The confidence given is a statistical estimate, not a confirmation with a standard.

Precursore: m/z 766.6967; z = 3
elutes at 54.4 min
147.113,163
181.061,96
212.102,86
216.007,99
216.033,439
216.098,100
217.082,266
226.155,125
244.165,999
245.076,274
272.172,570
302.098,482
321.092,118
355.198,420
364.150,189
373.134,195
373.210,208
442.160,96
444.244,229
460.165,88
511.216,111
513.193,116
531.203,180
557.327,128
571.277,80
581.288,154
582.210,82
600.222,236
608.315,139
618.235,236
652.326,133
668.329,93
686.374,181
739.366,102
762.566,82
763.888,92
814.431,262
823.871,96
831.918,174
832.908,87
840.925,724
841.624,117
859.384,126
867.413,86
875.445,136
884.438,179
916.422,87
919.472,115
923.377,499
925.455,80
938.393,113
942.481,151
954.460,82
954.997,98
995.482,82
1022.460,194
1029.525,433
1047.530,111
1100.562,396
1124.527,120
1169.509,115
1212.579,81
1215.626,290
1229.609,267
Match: DEGASASPGPSLEASQQELAEPK (firm, 99%)
Modifications: none
Bonds covered: 18 of 22
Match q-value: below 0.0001
From protein: GAGE domain-containing protein (LOC100848555, A0A3Q1MN52)
Species: Bos taurus
Explained peaks:
147.113,163 "y1"
181.061,96 "none"
212.102,86 "none"
216.007,99 "none"
216.033,439 "none"
216.098,100 "int. SQ"
217.082,266 "a2"
226.155,125 "y2-H2O"
244.165,999 "y2"
245.076,274 "b2"
272.172,570 "none"
302.098,482 "b3"
321.092,118 "none"
355.198,420 "y3-H2O"
364.150,189 "none"
373.134,195 "b4"
373.210,208 "y3"
442.160,96 "b5-H2O"
444.244,229 "y4"
460.165,88 "b5"
511.216,111 "none"
513.193,116 "b6-H2O"
531.203,180 "b6"
557.327,128 "y5"
571.277,80 "none"
581.288,154 "int. PGPSLE"
582.210,82 "none"
600.222,236 "b7-H2O"
608.315,139 "none"
618.235,236 "b7"
652.326,133 "none"
668.329,93 "none"
686.374,181 "y6"
739.366,102 "none"
762.566,82 "none"
763.888,92 "y14++"
814.431,262 "y7"
823.871,96 "none"
831.918,174 "y16-H2O++"
832.908,87 "none"
840.925,724 "y16++"
841.624,117 "none"
859.384,126 "none"
867.413,86 "none"
875.445,136 "y17-H2O++"
884.438,179 "y17++"
916.422,87 "none"
919.472,115 "none"
923.377,499 "none"
925.455,80 "y8-NH3"
938.393,113 "b11-H2O"
942.481,151 "y8"
954.460,82 "y19-H2O++"
954.997,98 "none"
995.482,82 "none"
1022.460,194 "none"
1029.525,433 "y9"
1047.530,111 "none"
1100.562,396 "y10"
1124.527,120 "none"
1169.509,115 "none"
1212.579,81 "y11-NH3"
1215.626,290 "none"
1229.609,267 "y11"
Another precursor seems to contribute: TDFFVGGEEGM(+15.99)AEK (2+, m/z 766.83): b3 at 364.150, b4 at 511.216, y9 at 923.377, y11 at 1169.509

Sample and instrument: Material from Bos taurus was analysed. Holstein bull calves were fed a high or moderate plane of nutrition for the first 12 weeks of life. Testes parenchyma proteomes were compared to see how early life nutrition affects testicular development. Recorded for this sample: material: testes parenchyma. Proteins were digested with trypsin. Which instrument and fragmentation? Q Exactive and HCD.